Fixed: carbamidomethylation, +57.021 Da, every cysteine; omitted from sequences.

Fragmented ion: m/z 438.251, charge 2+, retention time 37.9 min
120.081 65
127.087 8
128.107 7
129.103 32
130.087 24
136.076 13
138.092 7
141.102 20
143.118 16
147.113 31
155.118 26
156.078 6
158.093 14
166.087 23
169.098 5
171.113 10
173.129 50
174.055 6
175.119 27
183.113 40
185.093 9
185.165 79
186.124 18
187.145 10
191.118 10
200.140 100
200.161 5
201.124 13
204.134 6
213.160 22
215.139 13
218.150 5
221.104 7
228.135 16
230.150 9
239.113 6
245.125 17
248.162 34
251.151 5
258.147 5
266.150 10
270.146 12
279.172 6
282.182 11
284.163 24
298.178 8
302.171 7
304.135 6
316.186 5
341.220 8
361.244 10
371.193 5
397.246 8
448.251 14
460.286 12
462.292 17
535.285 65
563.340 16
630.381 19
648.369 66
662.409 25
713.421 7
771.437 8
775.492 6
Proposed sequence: NLLSSVSR (strong, 95%)
Chemical formula: C36H66N12O13; Theoretical neutral mass: 874.4872 Da; Backbone bonds with an ion: 4 of 7; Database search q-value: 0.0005; Residues whose order the peaks leave open: N1-L2, S5-S7
Identified fragments:
| m/z | ion |
|---|---|
| 158.09 | y1-NH3 |
| 175.12 | y1 |
| 200.14 | a2 |
| 228.14 | b2 |
| 245.13 | y2-NH3 |
| 341.22 | b3 |
| 448.25 | y4 |
| 535.29 | y5 |
| 648.37 | y6 |

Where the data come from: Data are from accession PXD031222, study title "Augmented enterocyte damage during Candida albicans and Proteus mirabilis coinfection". The study's record names Candida albicans and Proteus mirabilis HI4320. Digestion was done with trypsin. The peptides were measured on Q Exactive HF.